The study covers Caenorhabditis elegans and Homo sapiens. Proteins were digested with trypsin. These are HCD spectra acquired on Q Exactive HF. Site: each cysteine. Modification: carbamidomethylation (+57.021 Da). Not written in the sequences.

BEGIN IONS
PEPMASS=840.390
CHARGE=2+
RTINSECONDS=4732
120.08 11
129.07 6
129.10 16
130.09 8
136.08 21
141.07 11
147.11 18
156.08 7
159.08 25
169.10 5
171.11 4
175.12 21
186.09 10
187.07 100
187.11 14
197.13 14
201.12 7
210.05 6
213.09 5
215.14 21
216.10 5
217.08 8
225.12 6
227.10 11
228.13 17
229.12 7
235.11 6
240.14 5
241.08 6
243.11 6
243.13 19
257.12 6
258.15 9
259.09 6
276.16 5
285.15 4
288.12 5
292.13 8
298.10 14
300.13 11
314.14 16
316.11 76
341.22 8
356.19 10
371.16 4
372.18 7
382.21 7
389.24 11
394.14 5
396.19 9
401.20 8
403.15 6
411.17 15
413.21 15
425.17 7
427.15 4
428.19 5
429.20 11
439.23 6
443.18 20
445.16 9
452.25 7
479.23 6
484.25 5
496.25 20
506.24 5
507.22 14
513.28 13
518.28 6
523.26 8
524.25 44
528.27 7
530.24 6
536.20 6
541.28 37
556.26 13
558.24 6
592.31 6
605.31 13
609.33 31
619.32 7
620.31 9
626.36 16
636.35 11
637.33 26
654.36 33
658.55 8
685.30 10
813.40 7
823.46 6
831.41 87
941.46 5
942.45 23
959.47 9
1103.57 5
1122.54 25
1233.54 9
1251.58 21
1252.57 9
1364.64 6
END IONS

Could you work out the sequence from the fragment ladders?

The precursor sits at m/z 840.390 with charge 2+, so the neutral mass is 1678.765 Da.

y series from the C-terminal end, starting value H2O + H+ (19.018):
y1 147.11: +128.09 = K
y2 276.16: +129.05 = E
y3 389.24: +113.08 = L/I
y4 518.28: +129.04 = E
y5 605.31: +87.03 = S
y7 831.41: +226.10 = a gap that may be E + P (this step gives no order)
y8 959.47: +128.06 = Q
y9 1122.54: +163.07 = Y
y10 1251.58: +129.04 = E
How far from the last y ion to MH+? 428.19 = a gap that this step does not resolve

b ions read from the N-terminal end; the starting point is a proton (1.007):
b? 187.07: +186.06 = a gap that may be W, or A + D, or E + G (this step gives no order)
b? 316.11: +129.04 = E
b? 429.20: +113.09 = L/I
b? 558.24: +129.04 = E

These singly charged ions give only part of the sequence: (186.06 Da)ELEYQ(226.10 Da)SELEK. L is written for L/I.

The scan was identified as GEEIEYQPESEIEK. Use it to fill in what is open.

GE weighs 186.064, for the gap of 186.06.
PE weighs 226.095, for the gap of 226.10.
The whole peptide comes to 1678.757 Da, against 1678.765 measured.

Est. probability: 0.99
Peaks accounted for: 187.07 -> b2+, 831.41 -> y7+, 316.11 -> b3+, 1122.54 -> y9+, 159.08 -> a2+, 942.45 -> y8-NH3+, 136.08 -> immonium Y, 1251.58 -> y10+, 443.18 -> PESE internal, 147.11 -> y1+, 129.10 -> y1-H2O+, 298.10 -> b3-H2O+, 605.31 -> y5+, 556.26 -> PESEI internal, 429.20 -> b4+, 389.24 -> y3+, 685.30 -> PESEIE internal, 959.47 -> y8+, 258.15 -> y2-H2O+, 130.09 -> y1-NH3+, 401.20 -> a4+, 372.18 -> EEI internal, 813.40 -> y7-H2O+, 558.24 -> b5+, 518.28 -> y4+, 276.16 -> y2+, 941.46 -> y8-H2O+, 288.12 -> a3+